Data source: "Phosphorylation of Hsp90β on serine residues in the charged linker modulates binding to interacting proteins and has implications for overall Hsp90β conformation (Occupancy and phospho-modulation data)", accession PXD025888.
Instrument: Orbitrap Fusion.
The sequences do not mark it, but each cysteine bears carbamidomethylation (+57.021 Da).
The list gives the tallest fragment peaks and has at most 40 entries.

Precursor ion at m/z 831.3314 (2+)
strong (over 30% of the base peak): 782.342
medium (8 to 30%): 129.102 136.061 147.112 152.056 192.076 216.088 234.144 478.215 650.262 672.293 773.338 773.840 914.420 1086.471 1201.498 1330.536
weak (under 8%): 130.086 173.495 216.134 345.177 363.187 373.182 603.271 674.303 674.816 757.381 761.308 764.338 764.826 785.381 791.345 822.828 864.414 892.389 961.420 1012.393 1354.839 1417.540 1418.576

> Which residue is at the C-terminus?
K (lysine).

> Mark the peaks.
147.112 is y1 +K | 234.144 is y2 +S | 363.187 is y3 +E | 478.215 is y4 +D | 650.262 is y6 +GD | 892.389 is y8 +LE | 373.182 is b3 +SER | 603.271 is b5 +TE | 1012.393 is b8 +S[Phospho]LE | 129.102 is y1-H2O | 130.086 is y1-NH3 | 216.134 is y2-H2O | 345.177 is y3-H2O | 674.303 is y12-H3PO4^2+ | 672.293 is b6-H3PO4 | 785.381 is b7-H3PO4 | 914.420 is b8-H3PO4 | 1086.471 is b10-H3PO4 | 1201.498 is b11-H3PO4 | 1330.536 is b12-H3PO4 | 782.342 is precursor-H3PO4^2+ | 674.816 is y12-H3PO4^2+ isotope

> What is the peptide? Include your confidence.
#1 SERTES[Phospho]LEGDDESK, 0.98

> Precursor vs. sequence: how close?
Calc. m/z 831.3305, error +1.0 ppm.

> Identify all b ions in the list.
b3, b5 and b8.

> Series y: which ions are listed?
y1, y2, y3, y4, y6 and y8.